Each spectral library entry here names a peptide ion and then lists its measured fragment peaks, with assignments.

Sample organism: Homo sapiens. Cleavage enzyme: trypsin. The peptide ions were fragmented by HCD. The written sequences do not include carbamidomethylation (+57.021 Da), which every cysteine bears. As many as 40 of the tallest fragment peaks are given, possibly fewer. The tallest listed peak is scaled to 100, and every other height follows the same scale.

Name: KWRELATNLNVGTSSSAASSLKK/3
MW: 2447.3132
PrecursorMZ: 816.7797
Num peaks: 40
261.1552 5
360.2238 4
500.2669 7 b_8(2+)
542.8168 7
556.8141 13 b_9(2+)
562.3576 4 y_5
605.3227 8 b_10-NH3(2+)
611.8368 4 y_13(2+)
613.8367 27 b_10(2+)
633.3933 4 y_6
649.3717 7
654.8618 4 b_11-NH3(2+)
663.3704 15 b_11(2+)
676.1102 5
691.8822 6 b_12(2+)
704.4354 6 y_7
722.6827 4
725.3895 4 y_15(2+)
784.4418 5 b_6
791.4645 11 y_8
805.4329 5
810.7806 7 precursor-H2O(3+)
811.1050 14 precursor-NH3(3+)
818.4158 100
878.4943 14 y_9
927.4848 5
965.5267 21 y_10
999.5411 9 b_8
1000.5258 7
1066.5740 17 y_11
1084.6304 4 a_9
1105.5889 10 y_12-H2O
1112.6141 8 b_9
1123.5955 72 y_12
1222.6677 15 y_13
1226.6678 11 b_10
1276.6066 14
1325.7328 4 b_11
1336.7030 11 y_14
1375.6755 4
Reliability: 0.99

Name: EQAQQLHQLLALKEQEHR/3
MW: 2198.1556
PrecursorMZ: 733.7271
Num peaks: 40
101.0711 32 imm Q
102.0552 27 a_1
110.0713 45 imm H
129.0656 38
129.1020 100
130.0648 22
136.0751 38
147.0758 20
147.1125 23
159.0913 17
175.1186 52 y_1
240.0968 76 b_2-H2O
258.1076 26 b_2
311.1343 33 b_3-H2O
312.1768 38 y_2
328.1602 17 internal QAQ
530.3001 17
533.3047 17
569.2740 19 y_4
605.3004 20
660.3712 45
682.8806 16 y_11(2+)
698.3184 62 y_5
702.3599 16
716.3762 21
722.0439 32
727.7202 74 precursor-H2O(3+)
735.4067 36
751.4119 37 y_12(2+)
807.9514 25 y_13(2+)
826.4113 38 y_6
863.4591 20 y_14-NH3(2+)
871.9930 21 y_14(2+)
872.4774 20
928.0041 24
935.9974 17 y_15(2+)
939.5036 25 y_7
971.5331 62 y_16(2+)
1010.5411 36 y_8
1126.5728 20
Reliability: 0.99

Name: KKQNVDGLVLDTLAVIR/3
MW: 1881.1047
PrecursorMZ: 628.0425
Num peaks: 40
120.0807 19
129.1017 6 b_2(2+)
136.0750 12
175.1185 18 y_1
185.1636 11
249.1212 9
273.0283 6
284.0070 10
286.1396 33 internal DGL
371.2284 9
387.2697 16 y_3
428.2554 28
442.2513 19 b_8(2+)
458.3081 52 y_4
469.2738 14
471.9861 11
477.7892 35
484.7973 6
491.7848 21 b_9(2+)
496.9949 18
564.2458 6
571.3915 26 y_5
598.3665 11 b_5
606.3366 5
672.4370 54 y_6
693.2822 15
705.9110 15
762.4498 12
769.4529 14 y_7-H2O
770.4224 11 b_7
787.4647 100 y_7
812.0024 8
856.3451 27
866.4714 10 b_8-NH3
883.4980 44 b_8
900.5491 92 y_8
978.5084 10
982.5614 33 b_9
999.6196 17 y_9
1141.4777 5
Reliability: 0.99